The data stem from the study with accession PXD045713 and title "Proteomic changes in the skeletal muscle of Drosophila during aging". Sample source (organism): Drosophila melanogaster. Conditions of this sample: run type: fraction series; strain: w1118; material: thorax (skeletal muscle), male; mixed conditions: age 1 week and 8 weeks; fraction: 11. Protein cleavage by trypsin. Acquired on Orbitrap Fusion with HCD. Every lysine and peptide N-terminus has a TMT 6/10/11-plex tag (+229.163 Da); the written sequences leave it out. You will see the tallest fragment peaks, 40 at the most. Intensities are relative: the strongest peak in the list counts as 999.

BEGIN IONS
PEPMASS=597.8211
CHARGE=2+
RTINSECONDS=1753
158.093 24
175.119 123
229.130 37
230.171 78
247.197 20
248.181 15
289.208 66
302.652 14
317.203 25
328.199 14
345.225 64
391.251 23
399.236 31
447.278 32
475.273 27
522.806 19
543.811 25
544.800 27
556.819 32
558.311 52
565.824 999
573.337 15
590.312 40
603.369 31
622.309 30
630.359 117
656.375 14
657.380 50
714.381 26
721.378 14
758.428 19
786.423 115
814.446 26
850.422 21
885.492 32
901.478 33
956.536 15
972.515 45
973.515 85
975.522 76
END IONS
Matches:
1. SGTM(+15.99)VEVAR - secure, 99%
Monoisotopic mass: 1193.6277 Da
Mass error: -0.1 ppm
Intensity explained: 73%
Bond coverage: 6 of 8
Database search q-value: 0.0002
Neutral mass: 1193.628 Da
Residues whose order the peaks leave open: G2-T3, V7-A8
Explained peaks: prec-CH4SO^2 = 565.824; y1 = 175.119; b6-CH4SO = 786.423; whole tag = 230.171; a1 = 289.208; y3 = 345.225; b4-CH4SO = 558.311; b5-CH4SO = 657.380; y2-NH3 = 229.130; b7-CH4SO = 885.492; a3 = 447.278; b4 = 622.309; b3 = 475.273; y8-CH4SO = 814.446; b1 = 317.203; y1-NH3 = 158.093; b6 = 850.422; y5 = 573.337; y3-NH3 = 328.199; y6-CH4SO = 656.375; b5 = 721.378